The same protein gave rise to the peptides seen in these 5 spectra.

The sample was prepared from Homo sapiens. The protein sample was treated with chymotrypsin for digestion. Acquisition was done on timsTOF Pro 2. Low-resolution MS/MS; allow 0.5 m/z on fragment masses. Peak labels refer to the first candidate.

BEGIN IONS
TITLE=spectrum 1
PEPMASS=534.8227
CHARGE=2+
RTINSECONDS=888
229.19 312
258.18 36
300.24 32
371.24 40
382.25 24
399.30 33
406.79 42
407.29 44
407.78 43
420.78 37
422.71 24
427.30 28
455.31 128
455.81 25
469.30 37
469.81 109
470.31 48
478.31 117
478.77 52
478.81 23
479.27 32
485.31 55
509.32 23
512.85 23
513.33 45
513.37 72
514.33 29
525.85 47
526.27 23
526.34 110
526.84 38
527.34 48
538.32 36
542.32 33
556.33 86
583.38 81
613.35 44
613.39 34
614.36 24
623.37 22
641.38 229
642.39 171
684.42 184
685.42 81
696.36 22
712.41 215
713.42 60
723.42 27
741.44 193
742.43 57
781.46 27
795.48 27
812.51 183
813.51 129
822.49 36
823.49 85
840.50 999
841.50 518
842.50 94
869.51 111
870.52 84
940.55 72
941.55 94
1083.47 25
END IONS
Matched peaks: 229.19 = y2 or a3, 300.24 = a4, 399.30 = a5, 406.79 = y8^2, 427.30 = b5, 513.37 = y5, 514.33 = y5+i, 525.85 = p-H2O^2, 538.32 = b6-H2O, 556.33 = b6, 642.39 = y6, 684.42 = b7, 685.42 = b7+i, 741.44 = y7 or b8, 795.48 = y8-NH3, 812.51 = y8, 822.49 = b9-H2O, 823.49 = b9-NH3, 840.50 = b9, 841.50 = b9+i, 869.51 = y9, 940.55 = y10
Peptide call: KAGAVEKGVPL
Est. probability: 98%
Alternatives: none close

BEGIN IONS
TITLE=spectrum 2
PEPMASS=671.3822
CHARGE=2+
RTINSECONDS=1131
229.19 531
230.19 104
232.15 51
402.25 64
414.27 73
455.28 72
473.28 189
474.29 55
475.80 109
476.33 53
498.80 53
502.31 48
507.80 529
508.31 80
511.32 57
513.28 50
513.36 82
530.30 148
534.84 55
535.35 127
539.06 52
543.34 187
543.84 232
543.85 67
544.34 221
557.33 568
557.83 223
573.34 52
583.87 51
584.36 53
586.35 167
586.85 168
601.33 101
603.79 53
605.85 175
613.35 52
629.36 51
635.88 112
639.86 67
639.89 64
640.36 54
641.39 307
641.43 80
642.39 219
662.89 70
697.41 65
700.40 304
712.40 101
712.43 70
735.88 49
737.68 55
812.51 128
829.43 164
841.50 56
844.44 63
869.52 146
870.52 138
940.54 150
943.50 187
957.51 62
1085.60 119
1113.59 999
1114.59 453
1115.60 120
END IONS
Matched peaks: 229.19 = y2, 402.25 = b4, 455.28 = b5-H2O, 473.28 = b5, 474.29 = b5+i, 502.31 = a6, 507.80 = b11^2, 513.36 = y5, 530.30 = b6, 534.84 = y11^2, 557.33 = b12^2, 573.34 = a7, 584.36 = b7-NH3, 586.35 = y12^2, 601.33 = b7, 605.85 = b13^2, 635.88 = y13^2, 642.39 = y6, 700.40 = b8, 812.51 = y8, 829.43 = b9, 869.52 = y9, 940.54 = y10, 957.51 = b10, 1085.60 = a12, 1113.59 = b12, 1114.59 = b12+i
Peptide call: AVCKAGAVEKGVPL
Est. probability: 99%
Alternatives: none close

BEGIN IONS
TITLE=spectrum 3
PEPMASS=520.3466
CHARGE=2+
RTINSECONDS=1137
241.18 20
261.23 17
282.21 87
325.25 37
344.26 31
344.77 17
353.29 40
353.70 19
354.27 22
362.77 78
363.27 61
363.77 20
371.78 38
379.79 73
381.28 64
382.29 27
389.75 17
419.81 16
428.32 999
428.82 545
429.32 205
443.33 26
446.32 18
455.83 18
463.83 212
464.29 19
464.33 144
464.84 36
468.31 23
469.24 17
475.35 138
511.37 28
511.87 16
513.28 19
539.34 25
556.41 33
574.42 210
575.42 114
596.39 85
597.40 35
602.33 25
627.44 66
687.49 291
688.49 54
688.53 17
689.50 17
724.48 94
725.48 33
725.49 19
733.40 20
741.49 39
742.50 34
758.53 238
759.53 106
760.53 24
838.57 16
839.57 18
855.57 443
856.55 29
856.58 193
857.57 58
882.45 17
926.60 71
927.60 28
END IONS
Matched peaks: 282.21 = b3, 325.25 = a4, 344.26 = y6^2, 353.29 = b4, 379.79 = y7^2, 428.32 = y8^2, 463.83 = y9^2, 475.35 = y4, 511.37 = p-H2O^2, 556.41 = y5-H2O, 574.42 = y5, 687.49 = y6, 688.49 = y6+i, 741.49 = y7-NH3, 758.53 = y7, 759.53 = y7+i, 855.57 = y8, 856.55 = y8+i, 926.60 = y9, 927.60 = y9+i
Peptide call: IAPALVSKKL
Est. probability: 99%
Alternatives: none close

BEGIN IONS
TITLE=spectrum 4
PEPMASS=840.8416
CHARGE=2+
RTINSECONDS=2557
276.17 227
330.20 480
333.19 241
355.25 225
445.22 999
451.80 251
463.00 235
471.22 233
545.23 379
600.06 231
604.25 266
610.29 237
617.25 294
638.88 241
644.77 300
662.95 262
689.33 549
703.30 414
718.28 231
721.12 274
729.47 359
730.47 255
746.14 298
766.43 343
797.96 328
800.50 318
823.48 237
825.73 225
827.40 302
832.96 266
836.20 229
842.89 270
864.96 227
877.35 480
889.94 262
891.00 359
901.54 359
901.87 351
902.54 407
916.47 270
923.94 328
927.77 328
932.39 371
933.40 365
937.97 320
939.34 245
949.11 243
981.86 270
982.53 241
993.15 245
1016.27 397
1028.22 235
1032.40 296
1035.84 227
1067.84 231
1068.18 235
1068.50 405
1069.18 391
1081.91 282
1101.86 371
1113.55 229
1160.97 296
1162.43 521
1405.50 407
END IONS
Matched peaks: 276.17 = y2, 330.20 = b3, 333.19 = y3, 445.22 = b4, 617.25 = y5-NH3, 689.33 = b6, 877.35 = y7, 932.39 = b8, 1162.43 = b10, 1405.50 = b12
Peptide call: SIEDPFDQDDWGAW
Est. probability: 99%
Alternatives: none close

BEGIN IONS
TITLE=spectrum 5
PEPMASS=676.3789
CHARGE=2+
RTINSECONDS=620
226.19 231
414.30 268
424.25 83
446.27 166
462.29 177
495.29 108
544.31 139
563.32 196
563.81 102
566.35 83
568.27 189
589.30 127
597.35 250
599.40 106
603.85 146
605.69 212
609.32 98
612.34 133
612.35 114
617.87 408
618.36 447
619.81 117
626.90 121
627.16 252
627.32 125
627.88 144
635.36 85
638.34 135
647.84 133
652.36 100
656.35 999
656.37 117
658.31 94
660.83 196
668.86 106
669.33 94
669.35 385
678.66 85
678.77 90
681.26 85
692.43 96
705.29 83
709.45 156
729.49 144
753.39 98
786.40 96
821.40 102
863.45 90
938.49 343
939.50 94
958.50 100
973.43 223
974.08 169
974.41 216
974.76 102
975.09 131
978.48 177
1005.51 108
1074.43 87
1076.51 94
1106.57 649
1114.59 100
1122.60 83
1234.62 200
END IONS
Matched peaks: 414.30 = b4, 462.29 = y4, 599.40 = b6, 612.34 = y12^2, 617.87 = b12^2, 652.36 = b7-H2O, 709.45 = b8-H2O, 753.39 = y7, 863.45 = y8-H2O, 938.49 = y9, 939.50 = y9+i, 1106.57 = b11, 1122.60 = y11, 1234.62 = b12
Peptide call: KTAIGKAGYTDKV
Est. probability: 99%
Alternatives: none close

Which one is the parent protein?
Alpha-enolase (ENO1, P06733).

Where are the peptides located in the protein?
IAPALVSKKL (73-82), AVCKAGAVEKGVPL (117-130), KAGAVEKGVPL (120-130), KTAIGKAGYTDKV (228-240), SIEDPFDQDDWGAW (291-304).

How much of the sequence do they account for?
51 of the 434 residues, or 12%.